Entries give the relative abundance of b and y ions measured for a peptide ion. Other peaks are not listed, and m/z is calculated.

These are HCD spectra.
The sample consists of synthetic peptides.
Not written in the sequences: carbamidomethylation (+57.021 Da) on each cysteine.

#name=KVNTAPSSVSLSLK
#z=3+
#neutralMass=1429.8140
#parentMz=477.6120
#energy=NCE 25
# M/Z | Relative intensity | assignment
147.113 | 6 | y1
222.134 | 2 | b4++
228.171 | 1 | b2
257.653 | 14 | b5++
260.197 | 4 | y2
274.176 | 4 | y5++
306.179 | 7 | b6++
323.710 | 7 | y6++
342.214 | 3 | b3
347.229 | 14 | y3
349.695 | 3 | b7++
367.226 | 2 | y7++
410.742 | 7 | y8++
443.261 | 49 | b4
459.269 | 100 | y9++
460.313 | 16 | y4
486.261 | 3 | b10++
494.787 | 2 | y10++
514.298 | 84 | b5
547.345 | 100 | y5
646.413 | 24 | y6
698.383 | 9 | b7
733.445 | 27 | y7
785.415 | 19 | b8
820.477 | 24 | y8
884.484 | 2 | b9
917.530 | 30 | y9

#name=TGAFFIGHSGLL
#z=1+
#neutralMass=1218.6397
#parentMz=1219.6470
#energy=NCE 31
# M/Z | Relative intensity | assignment
159.076 | 4 | b2
230.114 | 19 | b3
377.182 | 33 | b4
389.239 | 5 | y4
524.250 | 40 | b5
526.298 | 84 | y5
583.320 | 100 | y6
637.334 | 12 | b6
694.356 | 7 | b7
696.404 | 36 | y7
831.415 | 58 | b8
843.472 | 21 | y8
918.447 | 45 | b9
975.468 | 40 | b10
990.541 | 9 | y9
1061.578 | 6 | y10
1088.552 | 45 | b11
1118.599 | 4 | y11

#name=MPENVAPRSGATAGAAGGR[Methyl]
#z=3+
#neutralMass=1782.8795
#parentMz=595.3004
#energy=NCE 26
# M/Z | Relative intensity | assignment
229.101 | 9 | b2
303.178 | 4 | y3
358.143 | 11 | b3
374.215 | 4 | y4
445.252 | 2 | y5
472.186 | 7 | b4
502.273 | 15 | y6
555.772 | 2 | b11++
571.254 | 13 | b5
571.805 | 45 | y13++
573.310 | 5 | y7
606.296 | 5 | b12++
607.323 | 100 | y14++
641.814 | 5 | b13++
642.292 | 5 | b6
656.858 | 29 | y15++
705.843 | 4 | b15++
713.879 | 62 | y16++
778.400 | 71 | y17++
826.927 | 87 | y18++

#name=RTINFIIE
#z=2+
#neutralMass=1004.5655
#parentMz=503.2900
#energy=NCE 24
# M/Z | Relative intensity | assignment
148.060 | 30 | y1
261.145 | 51 | y2
316.679 | 7 | b5++
373.221 | 23 | b6++
429.763 | 4 | b7++
485.283 | 7 | b4
632.352 | 49 | b5
745.436 | 100 | b6
858.520 | 33 | b7

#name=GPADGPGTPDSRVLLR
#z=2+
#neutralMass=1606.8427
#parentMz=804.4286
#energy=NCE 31
# M/Z | Relative intensity | assignment
175.119 | 5 | y1
605.849 | 2 | y11++
634.359 | 100 | y12++
653.289 | 1 | b8
691.873 | 2 | y13++
743.489 | 9 | y6
865.369 | 4 | b10
955.568 | 1 | y8
1433.738 | 2 | b15

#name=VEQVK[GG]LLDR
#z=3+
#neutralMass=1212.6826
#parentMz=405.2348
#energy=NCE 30
# M/Z | Relative intensity | assignment
175.119 | 37 | y1
229.118 | 28 | b2
258.661 | 1 | y4++
290.146 | 31 | y2
349.695 | 1 | b5++
357.177 | 34 | b3
379.730 | 13 | y5++
403.230 | 82 | y3
429.264 | 7 | y6++
516.314 | 100 | y4
520.293 | 10 | b8++
698.383 | 3 | b5
758.452 | 23 | y5
811.467 | 1 | b6
857.520 | 11 | y6

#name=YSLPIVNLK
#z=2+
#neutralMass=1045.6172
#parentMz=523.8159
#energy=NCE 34
# M/Z | Relative intensity | assignment
147.113 | 3 | y1
251.103 | 24 | b2
260.197 | 3 | y2
342.226 | 41 | y6++
374.240 | 17 | y3
398.768 | 4 | y7++
473.308 | 22 | y4
586.392 | 11 | y5
683.445 | 100 | y6
796.529 | 12 | y7
883.561 | 12 | y8

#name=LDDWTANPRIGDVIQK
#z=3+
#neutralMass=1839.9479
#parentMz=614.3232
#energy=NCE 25
# M/Z | Relative intensity | assignment
147.113 | 2 | y1
229.118 | 25 | b2
275.171 | 2 | y2
344.145 | 18 | b3
487.324 | 4 | y4
513.309 | 14 | y9++
530.225 | 5 | b4
570.330 | 11 | y10++
605.849 | 34 | y11++
631.272 | 2 | b5
656.373 | 79 | y12++
749.412 | 39 | y13++
806.926 | 100 | y14++
847.928 | 1 | b15++
864.439 | 67 | y15++

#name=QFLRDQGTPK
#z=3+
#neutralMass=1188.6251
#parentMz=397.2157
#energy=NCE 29
# M/Z | Relative intensity | assignment
147.113 | 26 | y1
244.166 | 100 | y2
401.214 | 49 | y7++
402.235 | 11 | y4
457.756 | 54 | y8++
531.291 | 15 | y9++
545.319 | 3 | b4
645.320 | 5 | y6
660.346 | 32 | b5

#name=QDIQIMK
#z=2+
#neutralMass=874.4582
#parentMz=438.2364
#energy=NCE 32
# M/Z | Relative intensity | assignment
147.113 | 100 | y1
244.093 | 9 | b2
278.153 | 75 | y2
316.694 | 4 | y5++
357.177 | 27 | b3
391.237 | 40 | y3
485.235 | 4 | b4
519.296 | 29 | y4
598.320 | 2 | b5
632.380 | 22 | y5
729.360 | 2 | b6
747.407 | 12 | y6

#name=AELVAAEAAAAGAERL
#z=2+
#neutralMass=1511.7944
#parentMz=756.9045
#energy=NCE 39
# M/Z | Relative intensity | assignment
201.087 | 100 | b2
288.203 | 12 | y2
314.171 | 46 | b3
413.239 | 5 | b4
417.246 | 3 | y3
484.277 | 3 | b5
488.283 | 3 | y4
545.304 | 13 | y5
555.314 | 2 | b6
616.341 | 12 | y6
687.378 | 15 | y7
758.416 | 17 | y8
829.453 | 23 | y9
958.495 | 16 | y10
1029.532 | 21 | y11
1100.569 | 31 | y12
1199.638 | 8 | y13
1312.722 | 1 | y14